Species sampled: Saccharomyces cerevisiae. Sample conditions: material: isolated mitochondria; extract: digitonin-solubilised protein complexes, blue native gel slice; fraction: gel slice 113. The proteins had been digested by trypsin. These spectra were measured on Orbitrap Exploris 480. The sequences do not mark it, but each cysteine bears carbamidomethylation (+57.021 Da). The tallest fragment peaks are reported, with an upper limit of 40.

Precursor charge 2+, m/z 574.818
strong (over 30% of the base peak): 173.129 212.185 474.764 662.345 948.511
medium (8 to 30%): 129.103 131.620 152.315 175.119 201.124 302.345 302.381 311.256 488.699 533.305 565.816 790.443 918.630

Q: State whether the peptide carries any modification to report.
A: No modification to report.

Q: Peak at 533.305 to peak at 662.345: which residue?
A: The distance between the peaks is 129.040, which fits the residue mass of glutamate (E), 129.043.

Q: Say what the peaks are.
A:
175.12 y(1) +R
533.31 y(4) +ETK
662.35 y(5) +E
790.44 y(6) +K
948.51 y(8) +GT
474.76 y(8)^2+
201.12 b(2) +SI
173.13 a(2)
565.82 precursor-H2O^2+

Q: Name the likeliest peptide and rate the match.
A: SIGTKEETKR
Certainty: confident, 99%
Could also be: none found

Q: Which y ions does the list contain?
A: y1, y4, y5, y6 and y8.

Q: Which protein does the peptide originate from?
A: 2-oxoglutarate dehydrogenase, mitochondrial (KGD1, P20967), residues 883 to 892.